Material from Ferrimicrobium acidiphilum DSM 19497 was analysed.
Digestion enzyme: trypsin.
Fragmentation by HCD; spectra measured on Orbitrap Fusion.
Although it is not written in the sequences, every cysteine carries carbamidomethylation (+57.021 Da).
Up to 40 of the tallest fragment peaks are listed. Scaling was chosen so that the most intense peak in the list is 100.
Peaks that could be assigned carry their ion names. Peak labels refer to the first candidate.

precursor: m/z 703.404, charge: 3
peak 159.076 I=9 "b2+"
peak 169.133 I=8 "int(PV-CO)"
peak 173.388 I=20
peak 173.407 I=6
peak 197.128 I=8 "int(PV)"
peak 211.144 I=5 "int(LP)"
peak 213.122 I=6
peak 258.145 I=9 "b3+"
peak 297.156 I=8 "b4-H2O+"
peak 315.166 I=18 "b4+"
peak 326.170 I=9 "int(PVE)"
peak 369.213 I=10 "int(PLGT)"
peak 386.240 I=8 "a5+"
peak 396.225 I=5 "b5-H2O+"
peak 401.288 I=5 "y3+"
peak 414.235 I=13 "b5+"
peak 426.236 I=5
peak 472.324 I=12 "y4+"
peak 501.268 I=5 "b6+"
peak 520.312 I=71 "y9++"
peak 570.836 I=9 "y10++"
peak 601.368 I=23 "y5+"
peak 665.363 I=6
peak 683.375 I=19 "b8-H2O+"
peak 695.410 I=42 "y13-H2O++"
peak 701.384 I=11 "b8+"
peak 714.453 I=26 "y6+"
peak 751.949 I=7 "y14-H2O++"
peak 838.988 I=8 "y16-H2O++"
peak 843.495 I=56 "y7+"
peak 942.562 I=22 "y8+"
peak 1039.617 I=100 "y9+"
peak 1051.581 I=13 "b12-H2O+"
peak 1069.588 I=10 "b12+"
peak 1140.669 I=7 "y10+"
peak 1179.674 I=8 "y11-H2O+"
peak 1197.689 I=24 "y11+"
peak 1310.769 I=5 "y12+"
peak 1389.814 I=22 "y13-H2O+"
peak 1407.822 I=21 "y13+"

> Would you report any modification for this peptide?
None.

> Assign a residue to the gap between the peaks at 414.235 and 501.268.
For a gap of 87.033, the match is serine (S), with residue mass 87.032.

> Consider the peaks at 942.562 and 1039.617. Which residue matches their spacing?
The match is proline (P): gap 97.055, residue mass 97.053.

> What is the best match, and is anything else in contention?
#1 SAVGVSSLPLGTPVEIEAILR [very strong]

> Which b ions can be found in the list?
b2, b3, b4, b5, b6, b8 and b12.